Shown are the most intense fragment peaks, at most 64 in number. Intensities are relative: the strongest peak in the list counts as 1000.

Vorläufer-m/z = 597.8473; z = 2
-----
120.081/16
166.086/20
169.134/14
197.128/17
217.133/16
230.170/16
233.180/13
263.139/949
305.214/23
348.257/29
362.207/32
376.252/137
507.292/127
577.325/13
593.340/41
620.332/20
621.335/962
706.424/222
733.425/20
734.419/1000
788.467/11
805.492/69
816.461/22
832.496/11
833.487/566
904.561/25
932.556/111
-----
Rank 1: [TMTpro]-AMNIVVPF 0.99
PTMs: a TMTpro tag on the N-terminus
Elemental formula: C50[13C]7H92N10[15N]2O13S
Theoretical neutral mass: 1193.6803 Da
Error: -0.2 ppm
Intensity explained: 97%
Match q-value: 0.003
From protein: Iron-sulfur clusters transporter ABCB7, mitochondrial (Abcb7, Q704E8)
Cleavage: one end was not made by the enzyme
Order not fixed by the main ion series: none
Assignments: 166.086: y1 +F; 263.139: y2 +P; 362.207: y3 +V; 376.252: b1 +[TMTpro]-A; 507.292: b2 +M; 621.335: b3 +N; 734.419: b4 +I; 833.487: b5 +V; 932.556: b6 +V; 816.461: b5-NH3; 348.257: a1; 593.340: a3; 706.424: a4; 805.492: a5; 904.561: a6; 169.134: internal VP-CO; 197.128: internal VP; 120.081: imm F; 305.214: intact tag

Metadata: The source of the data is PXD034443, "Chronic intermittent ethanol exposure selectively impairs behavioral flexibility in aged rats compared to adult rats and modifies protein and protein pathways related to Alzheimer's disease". Material from Rattus norvegicus was analysed. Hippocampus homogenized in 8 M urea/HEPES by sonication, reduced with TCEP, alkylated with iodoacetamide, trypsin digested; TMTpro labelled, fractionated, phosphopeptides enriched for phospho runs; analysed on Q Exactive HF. Recorded for this sample: material: hippocampus; time: aged (70 weeks old at start); tmt mix: ethanol gavage and water gavage rats; fraction: 13. Proteins were digested with trypsin. Mass spectrometer used: Q Exactive HF.